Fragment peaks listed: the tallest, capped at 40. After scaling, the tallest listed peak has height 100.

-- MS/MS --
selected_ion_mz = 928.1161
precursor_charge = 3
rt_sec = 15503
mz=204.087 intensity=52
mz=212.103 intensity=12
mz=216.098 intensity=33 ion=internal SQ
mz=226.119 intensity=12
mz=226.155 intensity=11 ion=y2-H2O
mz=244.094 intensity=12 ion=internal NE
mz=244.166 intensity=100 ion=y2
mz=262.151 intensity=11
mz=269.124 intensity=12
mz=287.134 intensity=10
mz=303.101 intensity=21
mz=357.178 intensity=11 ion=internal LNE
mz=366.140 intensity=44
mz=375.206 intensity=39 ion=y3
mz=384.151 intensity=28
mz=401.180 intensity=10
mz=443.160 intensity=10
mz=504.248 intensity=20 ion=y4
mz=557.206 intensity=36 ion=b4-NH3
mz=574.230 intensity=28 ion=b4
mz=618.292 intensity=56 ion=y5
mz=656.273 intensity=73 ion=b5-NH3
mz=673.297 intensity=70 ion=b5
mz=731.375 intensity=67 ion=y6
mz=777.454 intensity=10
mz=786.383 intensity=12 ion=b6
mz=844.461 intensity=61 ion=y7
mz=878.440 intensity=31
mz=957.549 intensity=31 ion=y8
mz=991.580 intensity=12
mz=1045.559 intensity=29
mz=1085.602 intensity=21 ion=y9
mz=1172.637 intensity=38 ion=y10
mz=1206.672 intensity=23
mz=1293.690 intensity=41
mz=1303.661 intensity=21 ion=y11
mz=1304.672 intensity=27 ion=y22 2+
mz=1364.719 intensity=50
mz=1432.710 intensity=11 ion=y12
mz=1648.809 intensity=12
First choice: (carb)-MERNVLTTFSQEMSQLILNEMPK - highly likely
Calculated monoisotopic mass: 2781.3500 Da
Cleavages seen: 15 of 22
Source protein: Probable ATP-dependent RNA helicase DDX60 (DDX60, Q8IY21)
Protein positions: 1-23
Organism: Homo sapiens
Measured neutral mass: 2781.326 Da
Order not fixed by the main ion series: E2-N4, T7-Q11, P22-K23

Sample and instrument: Sample organism: Homo sapiens. Conditions of this sample: material: colon mucosa biopsy (sigmoid); clinical group: healthy control; method: nanoLC C18, Q Exactive Plus, positive DDA, label-free. The peptides result from digestion with trypsin. MS2 fragmentation method: HCD.